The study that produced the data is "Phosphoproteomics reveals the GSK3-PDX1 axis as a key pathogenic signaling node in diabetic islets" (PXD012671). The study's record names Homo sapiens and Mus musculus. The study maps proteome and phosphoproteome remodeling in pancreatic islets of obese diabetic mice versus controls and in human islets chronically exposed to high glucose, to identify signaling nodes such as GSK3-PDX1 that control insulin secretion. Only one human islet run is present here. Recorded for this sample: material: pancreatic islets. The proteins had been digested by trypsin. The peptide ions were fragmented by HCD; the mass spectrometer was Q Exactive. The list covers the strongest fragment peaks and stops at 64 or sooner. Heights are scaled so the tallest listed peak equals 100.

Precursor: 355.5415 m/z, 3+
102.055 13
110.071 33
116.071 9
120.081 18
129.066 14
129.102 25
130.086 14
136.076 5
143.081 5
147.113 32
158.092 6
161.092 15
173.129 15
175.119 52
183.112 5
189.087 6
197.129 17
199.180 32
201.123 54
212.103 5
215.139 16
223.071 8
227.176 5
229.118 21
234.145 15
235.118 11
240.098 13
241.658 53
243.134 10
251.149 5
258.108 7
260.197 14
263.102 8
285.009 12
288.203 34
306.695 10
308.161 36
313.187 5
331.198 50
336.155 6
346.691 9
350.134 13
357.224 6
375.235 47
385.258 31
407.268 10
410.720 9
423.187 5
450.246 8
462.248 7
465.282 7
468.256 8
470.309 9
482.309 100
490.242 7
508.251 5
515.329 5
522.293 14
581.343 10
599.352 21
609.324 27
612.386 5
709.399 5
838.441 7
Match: LIEQIHPSK
Assignment confidence: secure
Modified residues: none
Chemical formula: C48H81N13O14
Theoretical neutral mass: 1063.6026 Da
Precursor error: +0.1 ppm
Backbone bonds with an ion: 7 of 8
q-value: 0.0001
Measured neutral mass: 1063.603 Da
Order not shown by the fragments: none
Assignments: 102.055 E immonium; 110.071 H immonium; 129.102 y1-H2O; 130.086 y1-NH3; 147.113 y1; 199.180 a2; 227.176 b2; 234.145 y2; 313.187 y3-H2O; 331.198 y3; 346.691 y6-NH3^2; 410.720 y7-H2O^2; 450.246 y4-H2O; 468.256 y4; 508.251 int. EQIH; 581.343 y5; 709.399 y6; 838.441 y7